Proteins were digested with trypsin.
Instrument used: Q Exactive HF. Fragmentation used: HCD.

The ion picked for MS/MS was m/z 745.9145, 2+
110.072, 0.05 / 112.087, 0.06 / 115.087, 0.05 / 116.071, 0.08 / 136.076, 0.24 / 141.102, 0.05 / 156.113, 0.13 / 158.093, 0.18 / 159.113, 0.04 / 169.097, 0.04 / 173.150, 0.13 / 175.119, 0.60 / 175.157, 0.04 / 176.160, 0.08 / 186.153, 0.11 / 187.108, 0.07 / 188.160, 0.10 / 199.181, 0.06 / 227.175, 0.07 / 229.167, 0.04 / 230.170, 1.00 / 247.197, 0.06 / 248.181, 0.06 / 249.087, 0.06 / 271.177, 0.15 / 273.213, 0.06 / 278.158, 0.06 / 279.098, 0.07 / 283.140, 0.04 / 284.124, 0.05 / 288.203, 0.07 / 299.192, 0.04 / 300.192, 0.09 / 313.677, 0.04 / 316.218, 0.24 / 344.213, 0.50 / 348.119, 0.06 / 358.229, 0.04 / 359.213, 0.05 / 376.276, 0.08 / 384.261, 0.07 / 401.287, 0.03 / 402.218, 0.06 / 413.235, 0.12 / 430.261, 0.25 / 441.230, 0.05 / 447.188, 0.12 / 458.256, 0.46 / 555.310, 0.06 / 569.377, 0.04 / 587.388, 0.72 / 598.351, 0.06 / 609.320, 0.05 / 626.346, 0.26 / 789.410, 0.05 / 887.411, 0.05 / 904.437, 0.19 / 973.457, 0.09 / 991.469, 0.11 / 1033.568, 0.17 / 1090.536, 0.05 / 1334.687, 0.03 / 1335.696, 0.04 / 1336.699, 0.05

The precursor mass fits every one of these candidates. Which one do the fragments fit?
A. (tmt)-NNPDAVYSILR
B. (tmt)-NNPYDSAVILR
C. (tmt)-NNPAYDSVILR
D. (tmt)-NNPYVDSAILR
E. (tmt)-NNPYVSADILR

Option C.

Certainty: firm, 99%
Peak annotations: 175.119 [y1]; 288.203 [y2]; 401.287 [y3]; 587.388 [y5]; 1033.568 [y9]; 344.213 [b1]; 458.256 [b2]; 555.310 [b3]; 626.346 [b4]; 789.410 [b5]; 904.437 [b6]; 991.469 [b7]; 1090.536 [b8]; 158.093 [y1-NH3]; 271.177 [y2-NH3]; 384.261 [y3-NH3]; 569.377 [y5-H2O]; 441.230 [b2-NH3]; 609.320 [b4-NH3]; 887.411 [b6-NH3]; 973.457 [b7-H2O]; 316.218 [a1]; 430.261 [a2]; 598.351 [a4]; 141.102 [internal PA-CO]; 159.113 [internal SV-CO]; 169.097 [internal PA]; 187.108 [internal SV]; 199.181 [internal IL-CO]; 227.175 [internal IL]; 279.098 [internal YD]; 283.140 [internal NPA]; 300.192 [internal SVI]; 447.188 [internal PAYD]; 112.087 [immonium R-NH3]; 136.076 [immonium Y]; 230.170 [tag ion]